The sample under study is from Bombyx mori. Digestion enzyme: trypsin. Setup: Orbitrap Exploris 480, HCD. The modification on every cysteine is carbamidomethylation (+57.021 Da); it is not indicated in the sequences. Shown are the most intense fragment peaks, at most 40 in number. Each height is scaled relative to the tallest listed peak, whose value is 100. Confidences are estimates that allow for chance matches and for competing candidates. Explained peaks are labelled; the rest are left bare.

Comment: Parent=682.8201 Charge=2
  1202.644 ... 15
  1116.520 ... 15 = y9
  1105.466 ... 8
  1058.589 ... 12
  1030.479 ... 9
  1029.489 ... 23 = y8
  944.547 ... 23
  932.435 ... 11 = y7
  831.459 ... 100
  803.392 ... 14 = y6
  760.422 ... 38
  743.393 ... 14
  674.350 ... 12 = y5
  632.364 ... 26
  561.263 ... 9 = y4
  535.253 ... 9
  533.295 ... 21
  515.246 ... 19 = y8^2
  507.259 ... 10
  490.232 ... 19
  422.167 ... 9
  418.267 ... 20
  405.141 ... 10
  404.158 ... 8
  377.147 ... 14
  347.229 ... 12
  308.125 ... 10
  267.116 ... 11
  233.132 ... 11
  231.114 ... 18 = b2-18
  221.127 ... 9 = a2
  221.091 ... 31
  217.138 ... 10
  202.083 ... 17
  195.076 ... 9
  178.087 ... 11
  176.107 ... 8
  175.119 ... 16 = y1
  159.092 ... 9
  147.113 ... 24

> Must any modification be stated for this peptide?
The answer is no.

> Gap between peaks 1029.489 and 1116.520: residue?
The step is 87.031; serine (S) has residue mass 87.032 and matches it.

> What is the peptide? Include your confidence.
FTSPEELEEQR
How sure: confident
Looks chimeric with: YGSNLAQVDATVK, charge 2, m/z 683.36; its peaks: 147.113 y1, 221.091 b2, 308.125 b3, 347.229 y3, 418.267 y4, 422.167 b4, 533.295 y5, 535.253 b5, 632.364 y6, 760.422 y7, 831.459 y8, 944.547 y9, 1058.589 y10, 1202.644 y12